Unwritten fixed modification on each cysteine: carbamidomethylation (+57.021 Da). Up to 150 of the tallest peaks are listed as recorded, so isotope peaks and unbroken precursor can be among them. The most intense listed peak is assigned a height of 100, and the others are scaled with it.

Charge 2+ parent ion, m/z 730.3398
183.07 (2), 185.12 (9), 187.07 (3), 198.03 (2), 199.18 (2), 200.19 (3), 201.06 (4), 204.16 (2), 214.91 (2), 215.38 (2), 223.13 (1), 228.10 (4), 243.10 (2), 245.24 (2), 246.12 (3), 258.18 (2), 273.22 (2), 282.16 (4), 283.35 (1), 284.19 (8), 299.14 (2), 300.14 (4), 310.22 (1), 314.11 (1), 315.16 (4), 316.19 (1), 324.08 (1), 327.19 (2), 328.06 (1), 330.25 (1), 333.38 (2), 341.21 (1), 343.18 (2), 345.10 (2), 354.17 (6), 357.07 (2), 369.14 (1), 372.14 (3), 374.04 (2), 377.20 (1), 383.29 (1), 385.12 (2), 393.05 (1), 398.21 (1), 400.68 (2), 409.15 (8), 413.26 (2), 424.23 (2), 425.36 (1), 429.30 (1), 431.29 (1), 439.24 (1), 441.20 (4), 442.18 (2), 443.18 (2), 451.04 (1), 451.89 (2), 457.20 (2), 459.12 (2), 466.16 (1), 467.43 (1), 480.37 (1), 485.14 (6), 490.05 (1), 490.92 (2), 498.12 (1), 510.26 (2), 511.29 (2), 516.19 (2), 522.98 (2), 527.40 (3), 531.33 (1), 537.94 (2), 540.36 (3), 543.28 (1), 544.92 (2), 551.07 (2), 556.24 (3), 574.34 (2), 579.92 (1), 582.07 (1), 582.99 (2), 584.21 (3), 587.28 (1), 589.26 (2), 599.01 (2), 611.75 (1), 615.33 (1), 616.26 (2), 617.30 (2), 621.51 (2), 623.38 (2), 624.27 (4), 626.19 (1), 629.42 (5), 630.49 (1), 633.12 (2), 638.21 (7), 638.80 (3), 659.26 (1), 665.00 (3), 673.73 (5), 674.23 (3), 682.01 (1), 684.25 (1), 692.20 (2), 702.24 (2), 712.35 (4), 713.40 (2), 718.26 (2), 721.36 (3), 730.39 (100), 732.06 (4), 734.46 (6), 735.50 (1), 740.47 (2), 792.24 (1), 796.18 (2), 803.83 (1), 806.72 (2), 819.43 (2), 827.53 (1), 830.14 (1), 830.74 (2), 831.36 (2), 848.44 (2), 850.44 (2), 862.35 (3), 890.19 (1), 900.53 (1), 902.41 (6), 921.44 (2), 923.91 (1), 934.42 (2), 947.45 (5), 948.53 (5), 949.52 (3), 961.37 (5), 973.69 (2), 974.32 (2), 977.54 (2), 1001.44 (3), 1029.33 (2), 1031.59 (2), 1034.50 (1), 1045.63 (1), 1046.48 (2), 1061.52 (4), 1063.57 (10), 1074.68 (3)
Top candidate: [-17.0265]-QFLSVAEDTSDHK
Estimated confidence: probable, 95%
Mods: cyclisation to pyroglutamate on the N-terminus
Chemical formula: C63H94N16O24
Precursor error: +1.6 ppm
Share of listed intensity explained: 12%
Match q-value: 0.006
Protein: HEAT repeat-containing protein 6 (Heatr6, Q6P1G0)
Protein positions: 493-505
Observed mass: 1458.665 Da
Residues whose order the peaks leave open: Q1-L3, T9-S10, H12-K13
Peak identities: y2+ at 284.19; b3-H2O+ at 354.17; b3+ at 372.14; a4+ at 431.29; b4-H2O+ at 441.20; b4+ at 459.12; b5-H2O+ at 540.36; y5+ at 587.28; b6+ at 629.42; b6+ M+1 at 630.49; y6+ at 702.24; precursor-H2O++ at 721.36; y7+ at 831.36; y8+ at 902.41; y9+ at 1001.44; b10+ at 1061.52

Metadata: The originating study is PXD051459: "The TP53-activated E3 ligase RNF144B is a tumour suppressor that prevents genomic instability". Sample origin: Mus musculus. Sample conditions: material: oncogene-expressing (E1A, HRas G12V) mouse embryonic fibroblasts; genotype: Rnf144b knockdown (shRNA); medium: DMEM with 10% FBS. Protease used: trypsin. The spectra come from Orbitrap Eclipse, and fragmentation was by HCD. Expect fragment mass errors of up to 0.5 m/z.